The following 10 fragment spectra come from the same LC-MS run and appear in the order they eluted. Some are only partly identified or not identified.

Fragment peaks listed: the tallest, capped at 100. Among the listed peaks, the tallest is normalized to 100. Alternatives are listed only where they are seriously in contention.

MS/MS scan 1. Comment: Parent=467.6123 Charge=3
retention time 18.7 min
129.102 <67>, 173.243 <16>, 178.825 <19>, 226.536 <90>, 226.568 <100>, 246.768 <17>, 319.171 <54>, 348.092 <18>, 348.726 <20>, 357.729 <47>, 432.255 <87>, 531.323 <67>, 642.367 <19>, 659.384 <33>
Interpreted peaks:
319.171: y_3
432.255: y_4
531.323: y_5
659.384: y_6
642.367: y_6-NH3
Candidates:
  IKKGDTVQVISGR (high)
Monoisotopic mass: 1399.8147 Da
Share of listed intensity explained: 40%
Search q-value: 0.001
Residues whose order the peaks leave open: I1-V7, S11-R13

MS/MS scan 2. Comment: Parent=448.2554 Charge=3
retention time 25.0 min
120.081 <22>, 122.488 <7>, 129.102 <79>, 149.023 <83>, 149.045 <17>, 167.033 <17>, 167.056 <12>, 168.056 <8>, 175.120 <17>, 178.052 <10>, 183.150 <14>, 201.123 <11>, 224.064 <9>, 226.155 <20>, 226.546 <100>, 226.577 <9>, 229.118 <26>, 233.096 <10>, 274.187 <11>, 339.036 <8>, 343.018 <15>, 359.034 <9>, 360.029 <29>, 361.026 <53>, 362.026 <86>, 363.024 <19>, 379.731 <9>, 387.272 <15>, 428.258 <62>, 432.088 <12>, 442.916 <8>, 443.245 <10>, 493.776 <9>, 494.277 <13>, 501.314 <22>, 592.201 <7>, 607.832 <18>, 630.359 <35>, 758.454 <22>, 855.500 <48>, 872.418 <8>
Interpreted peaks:
175.120: y_1
274.187: y_2
387.272: y_3
501.314: y_4
630.359: y_5
758.454: y_6
379.731: y_6^2+
855.500: y_7
428.258: y_7^2+
493.776: y_8^2+
607.832: y_10^2+
Candidates:
  KVEMPKENIVR (very high)
Monoisotopic mass: 1341.7439 Da
Share of listed intensity explained: 27%
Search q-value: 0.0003
Residues whose order the peaks leave open: V2-E3

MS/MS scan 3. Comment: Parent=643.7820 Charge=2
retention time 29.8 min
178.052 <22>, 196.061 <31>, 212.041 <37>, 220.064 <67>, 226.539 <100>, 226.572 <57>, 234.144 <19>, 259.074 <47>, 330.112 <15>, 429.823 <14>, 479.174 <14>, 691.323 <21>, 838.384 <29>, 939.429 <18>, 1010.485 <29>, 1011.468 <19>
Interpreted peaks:
234.144: y_2
691.323: y_7
838.384: y_8
939.429: y_9
1010.485: y_10
259.074: b_2-H2O
330.112: b_3-H2O
479.174: internal-TFDD
Candidates:
  EM(ox)ATFDDAGVSK (high)
Monoisotopic mass: 1285.5496 Da
Share of listed intensity explained: 36%
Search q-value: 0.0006
Residues whose order the peaks leave open: E1-M2, D6-V10, S11-K12

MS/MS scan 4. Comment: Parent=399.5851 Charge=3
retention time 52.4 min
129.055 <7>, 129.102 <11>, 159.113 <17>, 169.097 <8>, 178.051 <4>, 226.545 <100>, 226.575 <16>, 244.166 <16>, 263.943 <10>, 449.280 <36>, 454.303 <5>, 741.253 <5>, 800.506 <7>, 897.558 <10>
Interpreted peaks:
244.166: y_2
454.303: y_4
800.506: y_7
897.558: y_8
449.280: y_8^2+
129.102: y_1-H2O
Candidates:
  ISVPAFKPLPK (high)
Monoisotopic mass: 1195.7329 Da
Share of listed intensity explained: 34%
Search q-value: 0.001
Residues whose order the peaks leave open: I1-V3, A5-K7, P8-L9, P10-K11

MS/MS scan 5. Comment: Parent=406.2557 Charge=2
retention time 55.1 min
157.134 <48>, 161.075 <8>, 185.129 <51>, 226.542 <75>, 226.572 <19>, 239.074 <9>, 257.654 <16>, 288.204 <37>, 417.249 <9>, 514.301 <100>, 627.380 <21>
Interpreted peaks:
288.204: y_2
417.249: y_3
514.301: y_4
257.654: y_4^2+
627.380: y_5
185.129: b_2
157.134: a_2
Candidates:
  ALIPEIR (high)
Monoisotopic mass: 810.4963 Da
Share of listed intensity explained: 72%
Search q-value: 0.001
Residues whose order the peaks leave open: A1-L2, I6-R7

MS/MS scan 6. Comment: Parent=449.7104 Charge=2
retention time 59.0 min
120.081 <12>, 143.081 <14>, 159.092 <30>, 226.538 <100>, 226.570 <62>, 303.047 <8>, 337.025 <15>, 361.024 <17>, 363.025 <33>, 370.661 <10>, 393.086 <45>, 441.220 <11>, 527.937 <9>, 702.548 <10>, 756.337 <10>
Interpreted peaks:
441.220: y_3
756.337: y_5
143.081: b_2
120.081: imm(F)
159.092: imm(W)
Candidates:
  AAWEFM(ox)K (high)
Monoisotopic mass: 897.4055 Da
Share of listed intensity explained: 20%
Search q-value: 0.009
Residues whose order the peaks leave open: W3-E4, F5-K7

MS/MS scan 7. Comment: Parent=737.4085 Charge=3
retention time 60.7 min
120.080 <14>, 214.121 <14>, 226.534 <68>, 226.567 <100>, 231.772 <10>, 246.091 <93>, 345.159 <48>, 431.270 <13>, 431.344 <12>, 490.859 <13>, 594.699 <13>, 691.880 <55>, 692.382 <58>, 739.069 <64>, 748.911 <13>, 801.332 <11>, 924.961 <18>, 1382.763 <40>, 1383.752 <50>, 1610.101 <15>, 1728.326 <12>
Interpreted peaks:
1382.763: y_12
691.880: y_12^2+
246.091: b_2
345.159: b_3
692.382: y_12^2+ M+1
Candidates:
  MNVILGSIPLEGEEKEPVKK (low)

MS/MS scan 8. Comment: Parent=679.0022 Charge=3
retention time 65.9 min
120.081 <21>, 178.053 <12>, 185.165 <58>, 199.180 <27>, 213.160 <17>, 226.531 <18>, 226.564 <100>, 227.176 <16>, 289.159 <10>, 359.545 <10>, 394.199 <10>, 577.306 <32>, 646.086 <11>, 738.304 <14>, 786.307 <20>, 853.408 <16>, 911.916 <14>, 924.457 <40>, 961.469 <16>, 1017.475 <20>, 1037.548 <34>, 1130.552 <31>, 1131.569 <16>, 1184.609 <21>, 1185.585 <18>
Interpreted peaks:
577.306: y_5
289.159: y_5^2+
853.408: y_7
924.457: y_8
1037.548: y_9
1184.609: y_10
911.916: y_15^2+
961.469: y_16^2+
213.160: b_2
185.165: a_2
120.081: imm(F)
Candidates:
  IVEENEHFIAFEPYAAR (high)
Monoisotopic mass: 2033.9847 Da
Share of listed intensity explained: 46%
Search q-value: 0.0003
Residues whose order the peaks leave open: E3-H7, F11-E12, P13-R17

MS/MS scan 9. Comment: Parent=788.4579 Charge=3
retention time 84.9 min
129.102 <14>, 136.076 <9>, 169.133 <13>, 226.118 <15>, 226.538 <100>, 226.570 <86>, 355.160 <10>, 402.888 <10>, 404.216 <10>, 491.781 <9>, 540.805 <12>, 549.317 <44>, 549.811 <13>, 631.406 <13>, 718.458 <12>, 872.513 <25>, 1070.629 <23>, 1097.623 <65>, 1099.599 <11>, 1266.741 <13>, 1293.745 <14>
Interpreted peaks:
404.216: y_4
1097.623: y_10
549.317: y_10^2+
1293.745: y_12
718.458: b_6
872.513: b_8
1070.629: b_10
1266.741: b_12
129.102: y_1-H2O
491.781: y_9-H2O^2+
540.805: y_10-NH3^2+
226.118: internal-PQ
355.160: internal-PQE
136.076: imm(Y)
Candidates:
  KYLLLSPGPTPVPQEILLEGAK (high)
Monoisotopic mass: 2362.3512 Da
Share of listed intensity explained: 53%
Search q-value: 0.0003
Residues whose order the peaks leave open: K1-S6, P7-G8, P9-T10, P11-V12, P13-L18, E19-K22

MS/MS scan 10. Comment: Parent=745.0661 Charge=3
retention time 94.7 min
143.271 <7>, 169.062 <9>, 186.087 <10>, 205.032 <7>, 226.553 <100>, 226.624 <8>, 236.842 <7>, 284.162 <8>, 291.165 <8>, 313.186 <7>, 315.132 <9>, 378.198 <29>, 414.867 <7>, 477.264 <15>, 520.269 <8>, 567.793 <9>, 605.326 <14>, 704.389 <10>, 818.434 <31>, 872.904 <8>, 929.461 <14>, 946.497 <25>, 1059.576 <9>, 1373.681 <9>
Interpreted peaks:
291.165: y_3
378.198: y_4
477.264: y_5
605.326: y_6
704.389: y_7
818.434: y_8
946.497: y_9
1059.576: y_10
1373.681: y_13
520.269: b_5
929.461: y_9-NH3
284.162: b_3-H2O
186.087: internal-GQ
313.186: internal-AQL
Candidates:
  VTTFAQLVEGQLQNVQVSGSK (very high)
Monoisotopic mass: 2232.1750 Da
Share of listed intensity explained: 53%
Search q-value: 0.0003
Residues whose order the peaks leave open: V1-A5, Q6-V8, E9-Q11, G19-K21

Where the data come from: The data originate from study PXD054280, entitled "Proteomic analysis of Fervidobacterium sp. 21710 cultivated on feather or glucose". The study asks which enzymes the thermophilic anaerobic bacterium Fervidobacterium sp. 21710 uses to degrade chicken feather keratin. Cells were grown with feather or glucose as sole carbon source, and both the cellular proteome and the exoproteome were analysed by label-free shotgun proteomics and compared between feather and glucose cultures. The sample: organism: Fervidobacterium sp; strain: DSM 21710; genome: CP126500. Proteolysis was carried out with trypsin. Analysis was carried out on Orbitrap Exploris 480.